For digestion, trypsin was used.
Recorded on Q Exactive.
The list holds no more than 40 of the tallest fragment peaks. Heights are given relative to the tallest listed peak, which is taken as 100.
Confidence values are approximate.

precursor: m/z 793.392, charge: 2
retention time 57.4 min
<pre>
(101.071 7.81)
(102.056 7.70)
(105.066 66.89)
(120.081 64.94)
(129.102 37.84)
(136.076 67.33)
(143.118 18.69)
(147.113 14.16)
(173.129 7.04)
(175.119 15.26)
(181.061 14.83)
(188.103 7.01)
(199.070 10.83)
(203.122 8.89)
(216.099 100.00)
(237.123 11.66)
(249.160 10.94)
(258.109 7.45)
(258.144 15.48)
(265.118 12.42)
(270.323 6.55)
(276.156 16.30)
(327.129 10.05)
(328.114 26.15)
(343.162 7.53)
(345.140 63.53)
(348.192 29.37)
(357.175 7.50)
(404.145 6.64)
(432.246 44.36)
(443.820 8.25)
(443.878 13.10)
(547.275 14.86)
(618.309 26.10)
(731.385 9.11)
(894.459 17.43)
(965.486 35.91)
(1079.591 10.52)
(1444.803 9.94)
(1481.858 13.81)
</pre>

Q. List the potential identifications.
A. SQEYLAYIADGVEK
Est. probability: 99%

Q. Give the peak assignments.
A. Imm-Q (101.071); Imm-E (102.056); y1-H2O (129.102); Imm-Y (136.076); y1 (147.113); a2 (188.103); b2-NH3 (199.070); b2 (216.099); internal-QE (258.109); y2-H2O (258.144); y2 (276.156); b3-H2O (327.129); b3-NH3 (328.114); internal-ADGV (343.162); b3 (345.140); internal-YLA (348.192); internal-IADG (357.175); y4 (432.246); y5 (547.275); y6 (618.309); y7 (731.385); y8 (894.459); y9 (965.486)

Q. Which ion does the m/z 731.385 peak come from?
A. Ion y7 is the peak at m/z 731.385: the last 7 residues (IADGVEK), charge 1+.

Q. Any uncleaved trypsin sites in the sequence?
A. Missed sites: 0.

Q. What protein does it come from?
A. Polyprenyl synthetase family protein (FUT82_11540, A0AAE6M870, Treponema phagedenis), residues 299 to 312 (shared; other genes: 1).